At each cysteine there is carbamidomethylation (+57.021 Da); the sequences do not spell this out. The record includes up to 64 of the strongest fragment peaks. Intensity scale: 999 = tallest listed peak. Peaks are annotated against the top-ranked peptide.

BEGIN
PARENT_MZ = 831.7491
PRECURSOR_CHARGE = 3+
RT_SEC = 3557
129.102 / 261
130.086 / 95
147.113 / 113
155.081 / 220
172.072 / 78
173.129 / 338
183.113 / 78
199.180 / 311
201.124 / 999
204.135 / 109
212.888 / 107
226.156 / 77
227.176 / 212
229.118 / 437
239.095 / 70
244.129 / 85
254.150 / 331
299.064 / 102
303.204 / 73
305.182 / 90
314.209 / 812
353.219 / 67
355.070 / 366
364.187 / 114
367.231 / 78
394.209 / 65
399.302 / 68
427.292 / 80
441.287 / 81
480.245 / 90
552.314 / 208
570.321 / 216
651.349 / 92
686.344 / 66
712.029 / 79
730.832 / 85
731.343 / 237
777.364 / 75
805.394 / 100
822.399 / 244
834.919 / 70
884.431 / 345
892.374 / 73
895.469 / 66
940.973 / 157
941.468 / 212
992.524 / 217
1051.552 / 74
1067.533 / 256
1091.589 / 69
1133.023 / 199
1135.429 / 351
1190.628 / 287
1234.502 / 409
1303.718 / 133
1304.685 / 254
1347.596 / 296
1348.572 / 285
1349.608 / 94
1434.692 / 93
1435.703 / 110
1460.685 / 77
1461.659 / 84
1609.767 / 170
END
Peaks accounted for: 147.11 (y1+ +K), 204.14 (y2+ +G), 303.20 (y3+ +V), 651.35 (y6+ +ANY), 895.47 (y8+ +ML), 1051.55 (y10+ +GV), 1609.77 (y16+), 805.39 (y16++), 884.43 (y18++ +SA), 940.97 (y19++ +I), 1067.53 (y22++ +PGV), 712.03 (y22+++), 229.12 (b2+ +EV), 941.47 (b10+), 129.10 (y1-H2O+), 130.09 (y1-NH3+), 201.12 (a2+), 254.15 (int(PGV)), 367.23 (int(PGVI))
Interpretation: EVMPGVISAGGYSGHGVMLANYVGK
Estimated confidence: 99%
Mods: none
Theoretical neutral mass: 2492.2192 Da
Mass error: +2.5 ppm
Share of listed intensity explained: 34%
Bond coverage: 12 of 24
Species: Brucella abortus
Neutral mass: 2492.225 Da

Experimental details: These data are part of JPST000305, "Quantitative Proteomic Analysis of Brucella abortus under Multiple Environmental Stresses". Sample: Brucella abortus. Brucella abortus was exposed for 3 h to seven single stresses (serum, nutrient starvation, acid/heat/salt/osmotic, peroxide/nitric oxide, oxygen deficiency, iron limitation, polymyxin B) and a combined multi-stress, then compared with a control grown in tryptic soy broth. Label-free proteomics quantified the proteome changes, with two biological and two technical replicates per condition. Experimental condition: strain: 104-M; material: cells. For digestion, trypsin was used. Data acquired on Q Exactive.